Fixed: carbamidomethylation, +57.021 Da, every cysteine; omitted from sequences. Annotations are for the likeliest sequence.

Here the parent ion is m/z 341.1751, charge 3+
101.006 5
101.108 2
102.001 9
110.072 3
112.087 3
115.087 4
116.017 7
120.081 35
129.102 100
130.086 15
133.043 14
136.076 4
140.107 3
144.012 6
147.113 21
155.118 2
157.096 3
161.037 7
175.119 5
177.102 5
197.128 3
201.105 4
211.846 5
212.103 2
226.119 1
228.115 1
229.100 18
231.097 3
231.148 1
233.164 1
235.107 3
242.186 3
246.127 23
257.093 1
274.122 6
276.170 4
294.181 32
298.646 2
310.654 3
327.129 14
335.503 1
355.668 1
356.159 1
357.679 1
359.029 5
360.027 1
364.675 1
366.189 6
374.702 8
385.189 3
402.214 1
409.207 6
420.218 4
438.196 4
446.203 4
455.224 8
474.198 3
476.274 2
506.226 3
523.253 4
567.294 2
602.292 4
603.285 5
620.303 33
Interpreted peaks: 147.113 y1+ +K | 294.181 y2+ +F | 409.207 y3+ +D | 523.253 y4+ +N | 620.303 y5+ +P | 310.654 y5++ | 374.702 y6++ +K | 274.122 b2+ +CI | 402.214 b3+ +K | 364.675 b6++ +PND | 129.102 y1-H2O+ | 130.086 y1-NH3+ | 276.170 y2-H2O+ | 506.226 y4-NH3+ | 602.292 y5-H2O+ | 366.189 y6-NH3++ | 385.189 b3-NH3+ | 298.646 b5-NH3++ | 355.668 b6-H2O++ | 356.159 b6-NH3++ | 133.043 a1+ | 246.127 a2+ | 335.503 prec-NH3+++ | 212.103 int PN | 242.186 int IK | 327.129 int PND | 455.224 int KPND | 474.198 int PNDF | 101.108 imm K | 120.081 imm F
First choice: CIKPNDFK (99%)
Modifications: only the fixed ones | Theoretical neutral mass: 1020.5063 Da | Cleavages seen: 6 of 7 | Taxon: Mus musculus | Measured neutral mass: 1020.503 Da | Order not fixed by the main ion series: C1-I2

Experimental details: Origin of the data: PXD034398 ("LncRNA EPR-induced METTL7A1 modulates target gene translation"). The sample derives from Mus musculus. Proteolysis: trypsin. Data acquired on Q Exactive.